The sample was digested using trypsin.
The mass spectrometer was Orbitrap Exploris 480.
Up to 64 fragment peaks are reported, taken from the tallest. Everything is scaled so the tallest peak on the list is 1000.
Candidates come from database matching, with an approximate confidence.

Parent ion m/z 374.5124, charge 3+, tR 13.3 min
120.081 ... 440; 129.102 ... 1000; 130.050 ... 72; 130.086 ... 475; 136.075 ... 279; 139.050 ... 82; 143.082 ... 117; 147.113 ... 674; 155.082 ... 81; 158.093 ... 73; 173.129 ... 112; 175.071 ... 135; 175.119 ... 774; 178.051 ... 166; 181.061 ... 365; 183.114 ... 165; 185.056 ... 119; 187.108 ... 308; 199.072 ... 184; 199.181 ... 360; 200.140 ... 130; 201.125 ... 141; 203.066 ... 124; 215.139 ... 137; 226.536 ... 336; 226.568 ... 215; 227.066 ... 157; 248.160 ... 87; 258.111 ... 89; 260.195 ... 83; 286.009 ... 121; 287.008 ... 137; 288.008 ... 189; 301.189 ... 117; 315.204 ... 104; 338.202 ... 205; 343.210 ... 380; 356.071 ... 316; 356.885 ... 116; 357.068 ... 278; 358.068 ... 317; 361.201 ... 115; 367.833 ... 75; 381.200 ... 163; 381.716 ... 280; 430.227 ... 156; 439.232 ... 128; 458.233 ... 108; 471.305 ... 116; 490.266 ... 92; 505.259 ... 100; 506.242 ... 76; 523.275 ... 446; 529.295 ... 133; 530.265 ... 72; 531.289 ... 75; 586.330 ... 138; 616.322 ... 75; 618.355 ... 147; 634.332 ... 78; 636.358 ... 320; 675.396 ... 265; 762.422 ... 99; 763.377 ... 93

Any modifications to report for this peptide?
None.

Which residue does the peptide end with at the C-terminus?
Lysine [K].

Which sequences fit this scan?
EDDSGFRPAK
Conf.: high, 99%

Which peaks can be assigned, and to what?
147.113: y1, 315.204: y3, 471.305: y4, 675.396: y6, 338.202: y6 2+, 762.422: y7, 381.716: y7 2+, 439.232: y8 2+, 129.102: y1-H2O, 130.086: y1-NH3, 200.140: y2-H2O, 201.125: y2-NH3, 430.227: y8-H2O 2+, 227.066: b2-H2O, 361.201: int. GFR, 120.081: immonium F